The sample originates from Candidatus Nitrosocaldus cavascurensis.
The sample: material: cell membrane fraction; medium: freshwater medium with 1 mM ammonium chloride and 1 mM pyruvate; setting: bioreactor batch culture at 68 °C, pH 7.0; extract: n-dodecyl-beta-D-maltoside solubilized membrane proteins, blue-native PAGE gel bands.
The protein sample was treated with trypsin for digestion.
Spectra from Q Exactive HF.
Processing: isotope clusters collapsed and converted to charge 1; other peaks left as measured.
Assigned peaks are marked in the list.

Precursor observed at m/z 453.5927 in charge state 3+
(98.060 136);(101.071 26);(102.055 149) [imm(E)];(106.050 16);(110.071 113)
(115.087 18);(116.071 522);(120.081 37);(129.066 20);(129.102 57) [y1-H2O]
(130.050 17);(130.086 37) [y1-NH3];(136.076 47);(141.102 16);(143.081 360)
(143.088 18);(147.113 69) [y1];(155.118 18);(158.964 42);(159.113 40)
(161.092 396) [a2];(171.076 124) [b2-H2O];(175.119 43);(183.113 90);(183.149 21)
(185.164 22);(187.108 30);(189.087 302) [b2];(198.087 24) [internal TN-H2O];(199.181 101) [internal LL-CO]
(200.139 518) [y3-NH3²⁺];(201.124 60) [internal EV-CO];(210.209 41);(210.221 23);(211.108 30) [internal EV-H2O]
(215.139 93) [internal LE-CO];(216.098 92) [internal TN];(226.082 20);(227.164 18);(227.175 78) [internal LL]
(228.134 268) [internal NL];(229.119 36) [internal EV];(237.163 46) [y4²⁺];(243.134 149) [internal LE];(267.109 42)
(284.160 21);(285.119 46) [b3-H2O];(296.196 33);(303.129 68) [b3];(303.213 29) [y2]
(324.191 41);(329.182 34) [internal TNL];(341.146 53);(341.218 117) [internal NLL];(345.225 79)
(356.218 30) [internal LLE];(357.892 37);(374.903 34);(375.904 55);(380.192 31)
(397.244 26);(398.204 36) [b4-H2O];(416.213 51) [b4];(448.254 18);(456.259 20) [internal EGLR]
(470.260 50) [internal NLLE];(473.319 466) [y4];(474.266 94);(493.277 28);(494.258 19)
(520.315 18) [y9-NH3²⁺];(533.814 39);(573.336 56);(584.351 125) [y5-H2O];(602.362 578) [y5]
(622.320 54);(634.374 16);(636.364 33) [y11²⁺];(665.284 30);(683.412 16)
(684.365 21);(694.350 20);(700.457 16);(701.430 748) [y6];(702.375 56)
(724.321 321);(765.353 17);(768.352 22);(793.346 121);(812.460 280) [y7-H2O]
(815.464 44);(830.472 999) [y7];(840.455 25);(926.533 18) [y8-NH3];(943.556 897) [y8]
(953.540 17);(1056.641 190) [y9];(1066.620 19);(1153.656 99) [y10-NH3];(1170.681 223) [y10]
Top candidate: STNLLEVEGLRK (firm, 99%)
Calculated monoisotopic mass: 1357.7565 Da
Intensity explained: 70%
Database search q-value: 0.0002
From protein: Oligopeptide transport ATP-binding protein AppF (appF, A0A2K5AS19)
Protein positions: 14-25
Species: Candidatus Nitrosocaldus
Neutral mass: 1357.756 Da
Order taken from the database: G9-L10